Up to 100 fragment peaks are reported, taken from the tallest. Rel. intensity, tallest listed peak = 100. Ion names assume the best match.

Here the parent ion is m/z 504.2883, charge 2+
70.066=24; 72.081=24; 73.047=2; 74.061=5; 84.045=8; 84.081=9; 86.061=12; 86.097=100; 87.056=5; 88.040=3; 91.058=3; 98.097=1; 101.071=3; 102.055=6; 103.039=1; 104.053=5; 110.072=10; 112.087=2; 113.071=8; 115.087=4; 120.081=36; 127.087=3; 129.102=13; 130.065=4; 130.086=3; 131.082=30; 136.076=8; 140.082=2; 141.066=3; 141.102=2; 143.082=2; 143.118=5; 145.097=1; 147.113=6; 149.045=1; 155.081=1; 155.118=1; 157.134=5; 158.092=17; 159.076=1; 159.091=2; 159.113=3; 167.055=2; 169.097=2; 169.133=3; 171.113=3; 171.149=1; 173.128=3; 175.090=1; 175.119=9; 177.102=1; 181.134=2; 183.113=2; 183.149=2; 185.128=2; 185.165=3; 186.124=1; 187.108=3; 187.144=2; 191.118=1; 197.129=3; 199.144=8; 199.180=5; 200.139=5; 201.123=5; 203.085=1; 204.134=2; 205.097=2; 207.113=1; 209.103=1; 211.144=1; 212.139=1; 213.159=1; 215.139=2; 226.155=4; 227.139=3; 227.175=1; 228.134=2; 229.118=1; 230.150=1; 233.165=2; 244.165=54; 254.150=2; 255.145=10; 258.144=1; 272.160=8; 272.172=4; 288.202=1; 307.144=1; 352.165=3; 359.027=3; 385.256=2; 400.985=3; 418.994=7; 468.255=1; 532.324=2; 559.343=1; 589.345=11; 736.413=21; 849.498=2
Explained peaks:
m/z 70.066: Imm-P
m/z 74.061: Imm-T
m/z 86.097: Imm-L/I
m/z 112.087: Imm-R-NH3
m/z 120.081: Imm-F
m/z 131.082: a_1
m/z 158.092: y_1-NH3
m/z 159.076: b_1
m/z 175.119: y_1
m/z 177.102: FG-CO internal
m/z 183.149: LP-CO internal
m/z 205.097: FG internal
m/z 211.144: LP internal
m/z 244.165: a_2
m/z 254.150: b_2-H2O
m/z 255.145: y_2-NH3
m/z 272.160: b_2
m/z 272.172: y_2
m/z 352.165: FGF internal
m/z 385.256: y_3
m/z 532.324: y_4
m/z 589.345: y_5
m/z 849.498: y_7
Plausible peptides:
1) (+57.02)-TLFGFLPR 75%

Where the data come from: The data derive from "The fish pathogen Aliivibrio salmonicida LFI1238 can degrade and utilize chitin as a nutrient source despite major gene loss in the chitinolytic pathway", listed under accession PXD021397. Organism: Aliivibrio salmonicida LFI1238. The sample: strain: LFI1238; medium: minimal medium with 1% beta-chitin as sole carbon source; time: mid-exponential phase. Digest: trypsin. Tandem mass spectra were obtained on Q Exactive by means of HCD fragmentation.